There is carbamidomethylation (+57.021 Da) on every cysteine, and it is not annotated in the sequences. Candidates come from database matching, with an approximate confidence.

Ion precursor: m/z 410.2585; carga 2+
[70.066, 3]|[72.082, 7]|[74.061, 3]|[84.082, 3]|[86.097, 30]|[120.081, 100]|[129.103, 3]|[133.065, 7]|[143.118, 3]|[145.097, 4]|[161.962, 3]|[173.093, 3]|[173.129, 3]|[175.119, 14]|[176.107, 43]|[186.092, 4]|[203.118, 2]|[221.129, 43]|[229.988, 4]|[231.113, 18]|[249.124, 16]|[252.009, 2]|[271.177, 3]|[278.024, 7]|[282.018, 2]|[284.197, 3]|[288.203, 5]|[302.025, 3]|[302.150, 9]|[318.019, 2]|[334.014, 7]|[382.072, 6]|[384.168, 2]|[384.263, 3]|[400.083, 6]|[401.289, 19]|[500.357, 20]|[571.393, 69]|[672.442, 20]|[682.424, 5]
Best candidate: FTAVLLR
Reliability: very high, 99%
Could also be: none close
Chemical formula: C39H66N10O9 | Precursor error: +1.2 ppm | Matched intensity: 77% | Bond coverage: 6 of 6 | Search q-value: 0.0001 | Protein's organism: Saccharomyces cerevisiae | Measured neutral mass: 818.502 Da | Order taken from the database: none
Peak annotations:
175.12  y1
288.20  y2
401.29  y3
500.36  y4
571.39  y5
672.44  y6
249.12  b2
271.18  y2-NH3
384.26  y3-NH3
231.11  b2-H2O
302.15  b3-H2O
221.13  a2
145.10  int(TA-CO)
173.09  int(TA)
284.20  int(AVL)
72.08  Imm-V
74.06  Imm-T
86.10  Imm-L/I
120.08  Imm-F

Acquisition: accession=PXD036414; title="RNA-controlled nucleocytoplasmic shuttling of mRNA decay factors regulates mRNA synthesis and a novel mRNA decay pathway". Organism: Saccharomyces cerevisiae. Sample conditions: treatment: anti-FLAG pull-down (bait Xrn1-FLAG); extract: SDS-PAGE in-gel tryptic digest. The protein sample was treated with trypsin for digestion. Acquisition: HCD on Q Exactive.